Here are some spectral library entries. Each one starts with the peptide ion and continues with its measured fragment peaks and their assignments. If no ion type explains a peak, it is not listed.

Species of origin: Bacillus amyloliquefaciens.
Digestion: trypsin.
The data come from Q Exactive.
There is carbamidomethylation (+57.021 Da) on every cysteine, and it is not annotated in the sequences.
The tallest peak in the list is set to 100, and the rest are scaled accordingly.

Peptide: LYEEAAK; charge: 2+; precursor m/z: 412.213
mz[102.055]=4 <E immonium>
mz[129.103]=22 <y1-18>
mz[130.087]=11 <y1-17>
mz[136.076]=100 <Y immonium>
mz[143.081]=2 <internal-AA>
mz[147.113]=20 <y1>
mz[200.139]=4 <y2-18>
mz[201.087]=2 <internal-EA>
mz[201.123]=1 <y2-17>
mz[218.150]=24 <y2>
mz[231.098]=4 <internal-EE-28>
mz[241.082]=3 <internal-EE-18>
mz[249.160]=42 <a2>
mz[259.093]=7 <internal-EE>
mz[265.119]=8 <internal-YE-28>
mz[271.176]=1 <y3-18>
mz[272.124]=2 <internal-EAA>
mz[277.155]=4 <b2>
mz[289.187]=25 <y3>
mz[293.114]=14 <internal-YE>
mz[312.119]=16 <internal-EEA-18>
mz[330.130]=15 <internal-EEA>
mz[400.219]=8 <y4-18>
mz[401.168]=3 <internal-EEAA>
mz[418.230]=15 <y4>
mz[422.155]=10 <internal-YEE>
mz[493.193]=8 <internal-YEEA>
mz[529.262]=14 <y5-18>
mz[547.273]=45 <y5>
mz[710.336]=49 <y6>
P(correct): 99%